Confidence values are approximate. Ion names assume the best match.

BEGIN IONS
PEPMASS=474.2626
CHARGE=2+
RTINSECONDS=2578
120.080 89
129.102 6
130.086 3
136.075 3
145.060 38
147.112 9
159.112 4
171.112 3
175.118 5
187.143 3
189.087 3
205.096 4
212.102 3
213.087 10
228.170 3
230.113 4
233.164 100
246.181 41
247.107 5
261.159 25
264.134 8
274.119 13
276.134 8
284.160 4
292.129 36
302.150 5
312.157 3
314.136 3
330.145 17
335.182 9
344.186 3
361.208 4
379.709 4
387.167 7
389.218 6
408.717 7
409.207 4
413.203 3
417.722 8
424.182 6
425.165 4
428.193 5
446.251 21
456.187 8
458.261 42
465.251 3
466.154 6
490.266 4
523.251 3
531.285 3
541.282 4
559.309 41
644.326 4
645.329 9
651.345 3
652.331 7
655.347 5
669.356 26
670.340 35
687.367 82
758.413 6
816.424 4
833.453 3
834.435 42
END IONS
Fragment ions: {"147.11": "y1 +K", "246.18": "y2 +V", "361.21": "y3 +D", "458.26": "y4 +P", "559.31": "y5 +T", "687.37": "y6 +Q", "344.19": "y6^2", "834.44": "y7 +F", "417.72": "y7^2", "261.16": "b2 +LF", "389.22": "b3 +Q", "490.27": "b4 +T", "129.10": "y1-H2O", "130.09": "y1-NH3", "228.17": "y2-H2O", "669.36": "y6-H2O", "670.34": "y6-NH3", "335.18": "y6-H2O^2", "816.42": "y7-H2O", "408.72": "y7-H2O^2", "409.21": "y7-NH3^2", "233.16": "a2", "212.10": "internal QT-H2O", "213.09": "internal PD", "230.11": "internal QT", "276.13": "internal FQ", "312.16": "internal PDV", "314.14": "internal TPD", "413.20": "internal TPDV", "120.08": "F immonium"}
Proposed sequence: LFQTPDVK
Confidence: 99%
Also possible: nothing close
Monoisotopic mass: 946.5124 Da
Precursor error: -1.8 ppm
Matched intensity: 70%
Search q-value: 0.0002
Neutral mass: 946.511 Da

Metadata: The study covers Yarrowia lipolytica and Rhodotorula toruloides. Recorded for this sample: strain: IFO0880; material: cells; method: label-free data-dependent acquisition, Orbitrap Fusion Lumos. Protease: trypsin. Ion dissociation was performed by HCD.